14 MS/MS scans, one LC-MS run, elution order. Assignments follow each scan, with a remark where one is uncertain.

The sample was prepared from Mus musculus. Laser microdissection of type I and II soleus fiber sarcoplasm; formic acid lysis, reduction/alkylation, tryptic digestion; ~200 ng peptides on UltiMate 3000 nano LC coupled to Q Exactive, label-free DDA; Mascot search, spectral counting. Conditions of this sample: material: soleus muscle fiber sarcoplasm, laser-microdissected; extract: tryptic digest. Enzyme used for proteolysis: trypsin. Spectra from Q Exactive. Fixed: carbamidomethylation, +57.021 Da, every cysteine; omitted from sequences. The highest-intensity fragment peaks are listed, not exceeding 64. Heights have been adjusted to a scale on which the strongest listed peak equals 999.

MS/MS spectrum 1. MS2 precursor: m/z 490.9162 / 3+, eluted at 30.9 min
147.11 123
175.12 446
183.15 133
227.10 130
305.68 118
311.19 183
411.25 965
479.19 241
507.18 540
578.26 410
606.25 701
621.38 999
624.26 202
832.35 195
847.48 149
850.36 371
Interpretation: EEEHVPEPIVHR
Probability: 90%
Fragment annotation: 175.12 y1, 411.25 y3, 621.38 y5, 311.19 y5(2+), 847.48 y7, 624.26 b5, 850.36 b7, 507.18 b4-H2O, 606.25 b5-H2O, 832.35 b7-H2O, 227.10 int(PE)

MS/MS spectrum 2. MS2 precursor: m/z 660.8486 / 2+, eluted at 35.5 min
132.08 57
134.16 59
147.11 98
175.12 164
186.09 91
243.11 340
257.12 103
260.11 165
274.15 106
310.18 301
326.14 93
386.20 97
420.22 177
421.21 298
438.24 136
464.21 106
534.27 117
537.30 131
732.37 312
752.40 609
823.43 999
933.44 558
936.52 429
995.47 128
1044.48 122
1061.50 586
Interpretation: AANQLASQVQYK
Probability: 99%
Fragment annotation: 147.11 y1, 310.18 y2, 438.24 y3, 537.30 y4, 752.40 y6, 823.43 y7, 936.52 y8, 257.12 b3, 420.22 y3-H2O, 421.21 y3-NH3, 186.09 int(AN), 243.11 int(NQ), 386.20 int(ASQV)

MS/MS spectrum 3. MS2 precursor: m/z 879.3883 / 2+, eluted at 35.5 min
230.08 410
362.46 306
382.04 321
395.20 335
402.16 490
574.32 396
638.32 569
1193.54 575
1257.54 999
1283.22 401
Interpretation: ATNDVGSDTCVGSVTM[+15.9949]K
Probability: 90%
Fragment annotation: 395.20 y3, 638.32 y6, 1257.54 y12, 402.16 b4, 574.32 y6-CH4SO, 1193.54 y12-CH4SO, 230.08 int(ND)

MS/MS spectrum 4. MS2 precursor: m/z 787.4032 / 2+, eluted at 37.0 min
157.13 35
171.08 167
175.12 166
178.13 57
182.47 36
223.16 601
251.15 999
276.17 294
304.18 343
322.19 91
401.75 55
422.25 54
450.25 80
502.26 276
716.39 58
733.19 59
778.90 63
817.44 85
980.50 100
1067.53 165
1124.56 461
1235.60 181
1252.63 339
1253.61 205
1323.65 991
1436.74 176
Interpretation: HLAQGSYTTLPETR
Probability: 99%
Fragment annotation: 175.12 y1, 276.17 y2, 502.26 y4, 716.39 y6, 817.44 y7, 980.50 y8, 1067.53 y9, 1124.56 y10, 1252.63 y11, 1323.65 y12, 1436.74 y13, 251.15 b2, 322.19 b3, 450.25 b4, 1235.60 y11-NH3, 304.18 b3-H2O, 223.16 a2, 422.25 a4

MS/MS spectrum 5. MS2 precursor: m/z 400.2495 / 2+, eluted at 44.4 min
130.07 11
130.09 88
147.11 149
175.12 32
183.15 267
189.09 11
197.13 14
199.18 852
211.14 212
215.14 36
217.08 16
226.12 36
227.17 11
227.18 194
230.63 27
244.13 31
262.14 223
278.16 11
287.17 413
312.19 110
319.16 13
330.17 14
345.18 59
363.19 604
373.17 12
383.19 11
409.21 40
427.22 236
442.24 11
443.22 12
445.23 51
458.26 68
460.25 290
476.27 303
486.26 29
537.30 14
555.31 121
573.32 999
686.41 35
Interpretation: LLPLTDK
Probability: 99%
Fragment annotation: 147.11 y1, 262.14 y2, 363.19 y3, 476.27 y4, 573.32 y5, 287.17 y5(2+), 686.41 y6, 227.18 b2, 130.09 y1-NH3, 244.13 y2-H2O, 345.18 y3-H2O, 458.26 y4-H2O, 555.31 y5-H2O, 278.16 y5-H2O(2+), 199.18 a2, 183.15 int(LP-CO), 189.09 int(TD-CO), 197.13 int(LT-H2O), 211.14 int(LP), 215.14 int(LT), 217.08 int(TD), 312.19 int(PLT), 330.17 int(LTD), 427.22 int(PLTD)

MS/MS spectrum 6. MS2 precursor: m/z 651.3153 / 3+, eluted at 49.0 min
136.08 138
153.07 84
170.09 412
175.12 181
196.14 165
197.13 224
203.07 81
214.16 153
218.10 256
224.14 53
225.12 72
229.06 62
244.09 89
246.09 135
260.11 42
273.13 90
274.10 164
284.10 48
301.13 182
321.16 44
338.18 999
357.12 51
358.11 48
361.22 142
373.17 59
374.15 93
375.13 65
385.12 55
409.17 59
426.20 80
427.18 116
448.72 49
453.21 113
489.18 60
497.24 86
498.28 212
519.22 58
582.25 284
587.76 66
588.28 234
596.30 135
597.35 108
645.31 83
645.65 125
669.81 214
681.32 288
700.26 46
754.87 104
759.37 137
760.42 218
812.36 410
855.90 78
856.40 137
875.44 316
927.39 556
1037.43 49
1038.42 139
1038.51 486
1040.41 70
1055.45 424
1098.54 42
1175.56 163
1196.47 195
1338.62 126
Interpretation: QLSDAVYHYDYVHSVR
Probability: 99%
Fragment annotation: 175.12 y1, 361.22 y3, 498.28 y4, 597.35 y5, 760.42 y6, 875.44 y7, 1175.56 y9, 588.28 y9(2+), 1338.62 y10, 669.81 y10(2+), 754.87 y12(2+), 855.90 y14(2+), 224.14 b2-H2O, 225.12 b2-NH3, 426.20 b4-H2O, 427.18 b4-NH3, 497.24 b5-H2O, 596.30 b6-H2O, 759.37 b7-H2O, 448.72 b8-H2O(2+), 587.76 b10-H2O(2+), 214.16 a2, 645.31 p-H2O(3+), 645.65 p-NH3(3+), 274.10 int(SDA), 373.17 int(SDAV), 136.08 Imm-Y, 856.40 y14(2+) 13C
Another precursor seems to contribute: NMQDMVEDYR, charge 2, m/z 650.77; its peaks: 246.09 b2, 338.18 y2, 374.15 b3, 453.21 y3, 489.18 b4, 582.25 y4, 681.32 y5, 812.36 y6, 927.39 y7, 1055.45 y8

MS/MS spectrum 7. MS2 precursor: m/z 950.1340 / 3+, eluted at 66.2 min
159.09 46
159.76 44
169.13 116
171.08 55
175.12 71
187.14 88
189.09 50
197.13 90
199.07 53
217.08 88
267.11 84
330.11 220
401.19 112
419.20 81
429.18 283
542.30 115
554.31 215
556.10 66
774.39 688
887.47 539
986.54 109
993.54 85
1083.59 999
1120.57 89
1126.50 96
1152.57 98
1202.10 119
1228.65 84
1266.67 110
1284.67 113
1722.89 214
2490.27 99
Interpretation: ESMVVQWHEPINNGGSPVIGYHLER
Probability: 90%
Fragment annotation: 175.12 y1, 554.31 y4, 774.39 y6, 887.47 y7, 986.54 y8, 1083.59 y9, 542.30 y9(2+), 1284.67 y12, 1722.89 y16, 217.08 b2, 1126.50 b9, 199.07 b2-H2O, 330.11 b3-H2O, 429.18 b4-H2O, 189.09 a2, 169.13 int(PV-CO), 197.13 int(PV), 267.11 int(HE), 159.09 Imm-W

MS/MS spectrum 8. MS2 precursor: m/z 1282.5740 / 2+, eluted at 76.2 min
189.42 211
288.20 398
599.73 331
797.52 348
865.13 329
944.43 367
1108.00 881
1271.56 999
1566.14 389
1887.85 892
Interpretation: YWPTEPGEYAVHVICDDEDIR
Probability: 60%
Fragment annotation: 288.20 y2, 1271.56 y10, 1887.85 y16, 944.43 y16(2+), 1108.00 y19(2+)

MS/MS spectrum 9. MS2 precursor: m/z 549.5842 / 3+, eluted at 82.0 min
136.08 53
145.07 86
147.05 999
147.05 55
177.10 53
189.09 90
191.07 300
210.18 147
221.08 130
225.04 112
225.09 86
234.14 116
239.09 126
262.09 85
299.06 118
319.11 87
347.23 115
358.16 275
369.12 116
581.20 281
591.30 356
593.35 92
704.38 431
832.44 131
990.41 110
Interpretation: TCGFDFSGALEDISK
Probability: 99%
Fragment annotation: 234.14 y2, 347.23 y3, 591.30 y5, 704.38 y6, 832.44 y8, 262.09 b2, 319.11 b3, 581.20 b5, 358.16 int(LED)

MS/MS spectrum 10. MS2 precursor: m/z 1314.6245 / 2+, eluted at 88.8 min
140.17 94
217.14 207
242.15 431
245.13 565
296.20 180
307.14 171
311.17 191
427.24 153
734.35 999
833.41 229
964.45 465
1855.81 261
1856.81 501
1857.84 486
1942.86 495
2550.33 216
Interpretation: LMLQSISPSDAGEYTAMVGQLECK
Probability: 90%
Fragment annotation: 307.14 y2, 734.35 y6, 833.41 y7, 964.45 y8, 1855.81 y17, 1942.86 y18, 245.13 b2, 217.14 a2, 242.15 int(LQ), 1856.81 y17 13C

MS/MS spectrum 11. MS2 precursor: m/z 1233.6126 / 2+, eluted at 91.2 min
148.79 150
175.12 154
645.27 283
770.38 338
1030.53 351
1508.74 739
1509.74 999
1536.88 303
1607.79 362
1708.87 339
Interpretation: ISEGEELTVSYIDFLHLSEER
Probability: 90%
Fragment annotation: 175.12 y1, 770.38 y6, 1030.53 y8, 1508.74 y12, 1607.79 y13, 1708.87 y14, 645.27 b6, 1509.74 y12 13C

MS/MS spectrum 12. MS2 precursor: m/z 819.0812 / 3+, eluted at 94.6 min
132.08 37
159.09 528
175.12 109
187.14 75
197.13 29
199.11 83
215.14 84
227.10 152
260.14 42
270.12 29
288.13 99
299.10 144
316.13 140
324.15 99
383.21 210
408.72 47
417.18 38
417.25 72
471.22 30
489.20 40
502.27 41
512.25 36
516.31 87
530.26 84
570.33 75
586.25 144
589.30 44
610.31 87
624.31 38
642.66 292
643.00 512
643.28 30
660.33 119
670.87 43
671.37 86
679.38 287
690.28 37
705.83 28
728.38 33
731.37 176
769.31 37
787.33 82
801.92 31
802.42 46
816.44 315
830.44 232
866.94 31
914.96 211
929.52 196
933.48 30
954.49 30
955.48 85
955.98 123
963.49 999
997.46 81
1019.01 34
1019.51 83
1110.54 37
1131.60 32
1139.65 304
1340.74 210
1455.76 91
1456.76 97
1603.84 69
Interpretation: LTWEPPEFDGGSPILHYVLER
Probability: 99%
Fragment annotation: 175.12 y1, 417.25 y3, 516.31 y4, 679.38 y5, 816.44 y6, 408.72 y6(2+), 929.52 y7, 1139.65 y9, 570.33 y9(2+), 1340.74 y12, 670.87 y12(2+), 1455.76 y13, 728.38 y13(2+), 801.92 y14(2+), 914.96 y16(2+), 963.49 y17(2+), 215.14 b2, 530.26 b4, 954.49 y17-H2O(2+), 1019.01 y18-H2O(2+), 197.13 b2-H2O, 383.21 b3-H2O, 512.25 b4-H2O, 187.14 a2, 502.27 a4, 199.11 int(EP-CO), 227.10 int(EP), 260.14 int(TW-CO), 270.12 int(TW-H2O), 288.13 int(TW), 316.13 int(WE), 324.15 int(EPP), 417.18 int(TWE), 471.22 int(PPEF), 489.20 int(PEFD), 586.25 int(PPEFD), 159.09 Imm-W, 802.42 y14(2+) 13C, 1456.76 y13 13C

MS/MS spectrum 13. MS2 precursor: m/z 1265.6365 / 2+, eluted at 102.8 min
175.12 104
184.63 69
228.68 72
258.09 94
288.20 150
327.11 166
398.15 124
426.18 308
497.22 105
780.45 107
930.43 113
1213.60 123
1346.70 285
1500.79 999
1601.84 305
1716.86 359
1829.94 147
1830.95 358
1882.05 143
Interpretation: APCSVSVLDTPGPPINFVFEDIR
Probability: 90%
Fragment annotation: 175.12 y1, 288.20 y2, 1346.70 y11, 1500.79 y13, 1601.84 y14, 1716.86 y15, 1829.94 y16, 398.15 b4-H2O, 497.22 b5-H2O, 258.09 int(PC)

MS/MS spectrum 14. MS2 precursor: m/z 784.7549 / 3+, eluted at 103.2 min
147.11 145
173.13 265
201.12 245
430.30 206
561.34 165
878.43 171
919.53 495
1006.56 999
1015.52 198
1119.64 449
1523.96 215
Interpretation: SLQSLNIESNFISSTGLMAVLK
Probability: 90%
Fragment annotation: 147.11 y1, 430.30 y4, 561.34 y5, 919.53 y9, 1006.56 y10, 1119.64 y11, 201.12 b2, 173.13 a2